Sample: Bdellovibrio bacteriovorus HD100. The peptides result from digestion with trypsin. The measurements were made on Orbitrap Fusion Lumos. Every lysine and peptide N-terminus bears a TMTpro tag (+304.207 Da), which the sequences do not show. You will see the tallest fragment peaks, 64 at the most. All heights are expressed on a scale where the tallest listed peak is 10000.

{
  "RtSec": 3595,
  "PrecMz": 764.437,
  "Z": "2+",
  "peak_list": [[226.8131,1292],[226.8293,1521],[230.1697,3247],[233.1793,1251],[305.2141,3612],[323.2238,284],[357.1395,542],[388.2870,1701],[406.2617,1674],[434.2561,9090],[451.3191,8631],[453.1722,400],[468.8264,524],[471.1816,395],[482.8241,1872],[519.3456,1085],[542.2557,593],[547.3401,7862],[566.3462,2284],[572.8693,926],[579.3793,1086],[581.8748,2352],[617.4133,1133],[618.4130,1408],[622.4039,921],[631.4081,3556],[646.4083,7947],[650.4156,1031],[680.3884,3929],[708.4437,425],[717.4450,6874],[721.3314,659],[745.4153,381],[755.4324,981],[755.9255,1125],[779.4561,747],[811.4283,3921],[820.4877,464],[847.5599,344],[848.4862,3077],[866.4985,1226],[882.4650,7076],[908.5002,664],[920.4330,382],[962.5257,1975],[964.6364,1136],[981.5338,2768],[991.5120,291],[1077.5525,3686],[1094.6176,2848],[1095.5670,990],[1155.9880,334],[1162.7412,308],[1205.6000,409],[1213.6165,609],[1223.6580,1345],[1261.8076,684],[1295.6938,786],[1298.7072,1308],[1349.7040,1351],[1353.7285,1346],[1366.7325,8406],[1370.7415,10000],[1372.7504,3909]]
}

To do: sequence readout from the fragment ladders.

For precursor m/z 764.437 and charge 2+: neutral mass 1526.859 Da.

y ladder (C-terminus first), start = water + proton (19.018):
y1 451.3191: +432.3013 = K(+304.21)
y2 566.3462: +115.0271 = D
y3 680.3884: +114.0422 = N
y4 811.4283: +131.0399 = M
y5 882.4650: +71.0367 = A
y6 981.5338: +99.0688 = V
y7 1094.6176: +113.0838 = L/I
MH+ exceeds the last y ion by 433.25, corresponding to E with the terminal +304.21

We read the b series from the N-terminus, starting from a proton (1.007):
b1 434.2561: +433.2488 = E with the terminal +304.21
b2 547.3401: +113.0840 = L/I
b3 646.4083: +99.0682 = V
b4 717.4450: +71.0367 = A
b5 848.4862: +131.0412 = M
b6 962.5257: +114.0395 = N
b7 1077.5525: +115.0268 = D
From the last b ion to the whole peptide (MH+, less water): 432.30 = K(+304.21)

The peptide assignment is ELVAMNDK, for which the calculated mass is 1526.862 Da. The mass differences alone cannot distinguish L from I.

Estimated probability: 99%
Fragment matches: 305.2141 intact tag | 406.2617 a1 | 434.2561 b1 | 451.3191 y1 | 519.3456 a2 | 547.3401 b2 | 566.3462 y2 | 618.4130 a3 | 646.4083 b3 | 680.3884 y3 | 717.4450 b4 | 755.4324 precursor-H2O²⁺ | 755.9255 precursor-NH3²⁺ | 811.4283 y4 | 820.4877 a5 | 848.4862 b5 | 882.4650 y5 | 962.5257 b6 | 981.5338 y6 | 1077.5525 b7 | 1094.6176 y7